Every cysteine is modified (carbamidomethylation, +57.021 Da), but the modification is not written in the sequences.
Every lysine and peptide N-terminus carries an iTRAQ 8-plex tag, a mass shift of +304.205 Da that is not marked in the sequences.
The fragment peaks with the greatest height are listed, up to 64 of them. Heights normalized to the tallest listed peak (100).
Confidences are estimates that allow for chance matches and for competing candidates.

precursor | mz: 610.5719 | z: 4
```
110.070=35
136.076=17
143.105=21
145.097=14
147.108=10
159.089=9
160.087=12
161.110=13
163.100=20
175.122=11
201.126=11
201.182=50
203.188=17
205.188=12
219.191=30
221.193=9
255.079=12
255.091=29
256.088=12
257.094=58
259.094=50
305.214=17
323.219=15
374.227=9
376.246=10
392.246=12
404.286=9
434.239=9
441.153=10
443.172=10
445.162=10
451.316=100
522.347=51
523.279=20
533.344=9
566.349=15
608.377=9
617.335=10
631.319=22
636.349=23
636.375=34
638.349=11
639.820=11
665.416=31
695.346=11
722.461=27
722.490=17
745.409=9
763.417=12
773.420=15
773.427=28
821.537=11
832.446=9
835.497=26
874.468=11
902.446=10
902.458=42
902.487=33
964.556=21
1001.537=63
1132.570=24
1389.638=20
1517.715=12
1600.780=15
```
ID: SMLHEVMEQQTVSIAK
Conf.: 0.99
Modifications: only the fixed ones | Calculated mass: 2438.3123 Da | Cleavages seen: 14 of 15 | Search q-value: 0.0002 | Observed mass: 2438.258 Da | Residues whose order the peaks leave open: S13-I14
Identified fragments: 110.070 immonium H | 305.214 tag ion | 392.246 b1 | 451.316 y1 | 522.347 y2 | 523.279 b2 | 608.377 a3 | 631.319 b8^2 | 636.375 b3 | 695.346 b9^2 | 722.461 y4 | 773.427 b4 | 821.537 y5 | 874.468 a5 | 902.458 b5 | 902.487 y13^2 | 1001.537 b6 | 1132.570 b7 | 1517.715 b10 | 1600.780 b11-18

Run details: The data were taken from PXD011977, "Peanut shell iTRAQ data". Species: Arachis hypogaea. Conditions of this sample: run type: fraction series; material: shell; extract: high-pH reversed-phase peptide fraction; itraq channels: mixed treatment conditions. Cleaved with trypsin. Which instrument? TripleTOF 5600.